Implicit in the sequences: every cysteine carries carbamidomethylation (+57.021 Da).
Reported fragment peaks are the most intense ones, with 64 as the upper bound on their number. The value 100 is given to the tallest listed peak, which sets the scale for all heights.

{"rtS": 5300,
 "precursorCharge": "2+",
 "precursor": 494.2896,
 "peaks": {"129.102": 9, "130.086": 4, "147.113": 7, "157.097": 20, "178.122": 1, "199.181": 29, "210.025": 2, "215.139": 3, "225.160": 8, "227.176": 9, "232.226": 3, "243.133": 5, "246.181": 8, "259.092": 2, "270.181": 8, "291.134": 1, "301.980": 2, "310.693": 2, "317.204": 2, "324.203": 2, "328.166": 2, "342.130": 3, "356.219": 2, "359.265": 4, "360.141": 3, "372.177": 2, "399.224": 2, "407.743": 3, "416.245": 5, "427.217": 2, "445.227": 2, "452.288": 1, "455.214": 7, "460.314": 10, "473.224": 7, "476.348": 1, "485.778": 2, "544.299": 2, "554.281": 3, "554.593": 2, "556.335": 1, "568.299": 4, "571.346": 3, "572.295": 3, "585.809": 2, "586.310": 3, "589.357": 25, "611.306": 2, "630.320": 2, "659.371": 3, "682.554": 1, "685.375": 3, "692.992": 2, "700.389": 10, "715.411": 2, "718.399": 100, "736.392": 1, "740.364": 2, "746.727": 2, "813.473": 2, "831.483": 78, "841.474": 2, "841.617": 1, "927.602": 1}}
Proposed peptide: (carb)-LLEETLVK, probability 0.75
Matched peaks: 147.113 [y1+], 246.181 [y2+], 359.265 [y3+], 460.314 [y4+], 589.357 [y5+], 718.399 [y6+], 831.483 [y7+], 416.245 [y7++], 157.097 [b1+], 270.181 [b2+], 399.224 [b3+], 841.474 [b7+], 130.086 [y1-NH3+], 571.346 [y5-H2O+], 700.389 [y6-H2O+], 813.473 [y7-H2O+], 611.306 [b5-H2O+], 129.102 [a1+], 485.778 [parent-NH3++], 215.139 [int TL], 243.133 [int LE], 259.092 [int EE], 342.130 [int EET-H2O], 360.141 [int EET], 372.177 [int LEE], 473.224 [int LEET]

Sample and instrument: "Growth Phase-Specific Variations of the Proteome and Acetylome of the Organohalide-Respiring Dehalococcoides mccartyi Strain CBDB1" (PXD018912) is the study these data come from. This one is from Dehalococcoides mccartyi CBDB1. The sample: strain: CBDB1; material: cells; medium: carbonate-buffered synthetic medium with acetate, hydrogen and 1,2,3-trichlorobenzene. Peptides were produced with trypsin as the protease.